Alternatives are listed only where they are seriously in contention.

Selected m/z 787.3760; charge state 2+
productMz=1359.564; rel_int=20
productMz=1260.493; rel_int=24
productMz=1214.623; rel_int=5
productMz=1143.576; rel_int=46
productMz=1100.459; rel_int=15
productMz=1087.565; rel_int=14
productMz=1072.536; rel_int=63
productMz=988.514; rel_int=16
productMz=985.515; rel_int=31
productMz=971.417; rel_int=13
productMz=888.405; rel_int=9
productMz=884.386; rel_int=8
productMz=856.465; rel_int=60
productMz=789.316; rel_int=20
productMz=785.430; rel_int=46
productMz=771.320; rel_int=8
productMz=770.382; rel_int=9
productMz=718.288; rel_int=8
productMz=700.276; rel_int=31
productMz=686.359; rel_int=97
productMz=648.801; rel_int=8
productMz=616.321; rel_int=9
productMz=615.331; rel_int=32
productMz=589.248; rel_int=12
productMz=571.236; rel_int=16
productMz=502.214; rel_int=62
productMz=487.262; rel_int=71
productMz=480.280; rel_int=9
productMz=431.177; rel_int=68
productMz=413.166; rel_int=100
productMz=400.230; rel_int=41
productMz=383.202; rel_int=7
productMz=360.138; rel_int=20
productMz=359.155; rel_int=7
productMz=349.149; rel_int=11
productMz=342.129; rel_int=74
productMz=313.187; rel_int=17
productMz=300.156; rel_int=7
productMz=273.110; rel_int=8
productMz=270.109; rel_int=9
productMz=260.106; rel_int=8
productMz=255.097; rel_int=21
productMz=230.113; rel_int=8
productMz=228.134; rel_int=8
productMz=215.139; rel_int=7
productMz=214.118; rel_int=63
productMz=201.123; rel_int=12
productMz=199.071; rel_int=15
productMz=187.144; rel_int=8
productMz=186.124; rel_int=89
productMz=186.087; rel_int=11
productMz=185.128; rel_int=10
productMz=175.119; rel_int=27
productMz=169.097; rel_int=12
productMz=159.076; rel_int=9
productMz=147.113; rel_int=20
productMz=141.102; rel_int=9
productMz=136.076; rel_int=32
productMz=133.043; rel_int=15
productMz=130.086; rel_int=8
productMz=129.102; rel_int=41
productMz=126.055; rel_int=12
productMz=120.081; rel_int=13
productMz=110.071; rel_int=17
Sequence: [Acetyl]-TESAASEAVAQSPQR
Estimated probability: 99%
PTMs: acetylation on the N-terminus
Molecular formula: C63H104N20O27
Calculated monoisotopic mass: 1572.7380 Da
Error: -0.3 ppm
Explained intensity: 60%
Bond coverage: 11 of 14
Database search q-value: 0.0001
From protein: Macro domain-containing protein (GL50803_0014730, A8B9L0)
Protein's organism: Giardia intestinalis
Observed mass: 1572.737 Da
Fragment assignments:
- y1+ +R, 175.12
- y3+ +PQ, 400.23
- y4+ +S, 487.26
- y6+ +AQ, 686.36
- y7+ +V, 785.43
- y8+ +A, 856.47
- y9+ +E, 985.52
- y10+ +S, 1072.54
- y11+ +A, 1143.58
- y12+ +A, 1214.62
- b2+ +[Acetyl]-TE, 273.11
- b3+ +S, 360.14
- b4+ +A, 431.18
- b5+ +A, 502.21
- b6+ +S, 589.25
- b7+ +E, 718.29
- b9+ +AV, 888.41
- y3-NH3+, 383.20
- b2-H2O+, 255.10
- b3-H2O+, 342.13
- b4-H2O+, 413.17
- b6-H2O+, 571.24
- b7-H2O+, 700.28
- b8-H2O+, 771.32
- int SA, 159.08
- int SAA, 230.11
- int EAV, 300.16
- int ESAA, 359.16

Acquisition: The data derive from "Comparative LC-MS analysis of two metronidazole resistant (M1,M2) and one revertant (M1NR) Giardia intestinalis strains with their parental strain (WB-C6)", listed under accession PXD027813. The sample was sourced from Giardia lamblia ATCC 50803. Sample details: material: trophozoite cells; medium: TYI-S-33; strain: WB-C6; genotype: parental, metronidazole sensitive. Proteolytic enzyme: trypsin. Spectra were acquired by HCD fragmentation; the instrument was Q Exactive Plus.